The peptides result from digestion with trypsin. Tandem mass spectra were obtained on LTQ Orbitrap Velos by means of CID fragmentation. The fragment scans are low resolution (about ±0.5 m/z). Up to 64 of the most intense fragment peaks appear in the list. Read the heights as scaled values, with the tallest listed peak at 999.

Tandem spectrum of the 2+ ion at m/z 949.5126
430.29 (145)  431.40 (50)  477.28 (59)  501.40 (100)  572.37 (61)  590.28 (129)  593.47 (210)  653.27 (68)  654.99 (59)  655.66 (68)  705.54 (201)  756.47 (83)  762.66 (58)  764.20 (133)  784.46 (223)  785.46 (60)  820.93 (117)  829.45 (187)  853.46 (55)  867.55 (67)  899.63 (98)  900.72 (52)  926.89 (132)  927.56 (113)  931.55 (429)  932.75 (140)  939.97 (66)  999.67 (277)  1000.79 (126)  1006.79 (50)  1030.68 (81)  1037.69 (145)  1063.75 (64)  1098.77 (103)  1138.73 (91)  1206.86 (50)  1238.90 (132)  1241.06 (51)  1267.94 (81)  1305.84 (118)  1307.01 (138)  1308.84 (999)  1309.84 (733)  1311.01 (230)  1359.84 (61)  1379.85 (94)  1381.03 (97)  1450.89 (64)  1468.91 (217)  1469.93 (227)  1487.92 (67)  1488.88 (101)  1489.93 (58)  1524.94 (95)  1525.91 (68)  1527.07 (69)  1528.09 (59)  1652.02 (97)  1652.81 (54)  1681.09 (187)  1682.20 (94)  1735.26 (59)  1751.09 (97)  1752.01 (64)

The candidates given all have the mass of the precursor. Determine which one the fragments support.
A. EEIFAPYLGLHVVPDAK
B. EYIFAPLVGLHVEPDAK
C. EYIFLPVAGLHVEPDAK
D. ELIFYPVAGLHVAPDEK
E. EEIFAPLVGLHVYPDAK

Answer: E

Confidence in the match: 0.99
Ions assigned: 430.29: y4 | 593.47: y5 +Y | 829.45: y7 +HV | 999.67: y9 +GL | 1098.77: y10 +V | 1308.84: y12 +PL | 654.99: y12(2+) | 1379.85: y13 +A | 764.20: y14(2+) +F | 820.93: y15(2+) +I | 590.28: b5 | 899.63: b8 +PLV | 1206.86: b11 +GLH | 1305.84: b12 +V | 1468.91: b13 +Y | 1681.09: b15 +PD | 1751.09: y16-18 | 501.40: b4-18 | 572.37: b5-18 | 1450.89: b13-18 | 431.40: y4 iso1 | 900.72: b8 iso1 | 1000.79: y9 iso1 | 1309.84: y12 iso1 | 1381.03: y13 iso1 | 1469.93: b13 iso1 | 1682.20: b15 iso1